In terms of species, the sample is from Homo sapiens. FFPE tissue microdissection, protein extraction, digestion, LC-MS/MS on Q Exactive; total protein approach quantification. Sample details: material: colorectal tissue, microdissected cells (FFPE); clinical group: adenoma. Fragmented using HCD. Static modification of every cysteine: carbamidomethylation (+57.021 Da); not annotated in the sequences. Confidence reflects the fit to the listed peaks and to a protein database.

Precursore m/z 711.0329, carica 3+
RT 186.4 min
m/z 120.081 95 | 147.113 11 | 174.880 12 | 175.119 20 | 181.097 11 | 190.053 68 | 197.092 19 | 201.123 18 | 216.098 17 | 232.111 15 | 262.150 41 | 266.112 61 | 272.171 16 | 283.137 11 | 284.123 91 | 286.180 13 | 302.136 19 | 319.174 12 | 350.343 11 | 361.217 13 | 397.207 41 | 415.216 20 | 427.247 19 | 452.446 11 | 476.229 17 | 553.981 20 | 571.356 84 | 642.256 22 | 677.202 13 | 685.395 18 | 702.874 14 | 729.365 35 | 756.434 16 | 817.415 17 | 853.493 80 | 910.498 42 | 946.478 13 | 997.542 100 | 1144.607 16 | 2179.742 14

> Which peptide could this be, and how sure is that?
(ac)-ATSLTNVGNSFSGPANPLVSR [99%]

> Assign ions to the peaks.
- 120.081: immonium F
- 175.119: y1
- 197.092: b2-18
- 201.123: internal SL
- 216.098: internal TN
- 262.150: y2
- 283.137: internal PAN
- 284.123: b3-18
- 286.180: y5^2
- 302.136: b3
- 361.217: y3
- 397.207: b4-18
- 415.216: b4
- 427.247: y8^2
- 571.356: y5
- 685.395: y6
- 729.365: b7
- 756.434: y7
- 853.493: y8
- 910.498: y9
- 997.542: y10
- 1144.607: y11

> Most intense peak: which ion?
The ion y10 gives the peak at m/z 997.542; it corresponds to the last 10 residues (SGPANPLVSR), charge 1+.

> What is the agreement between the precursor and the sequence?
The computed m/z is 711.0308; the error is therefore +3.0 ppm.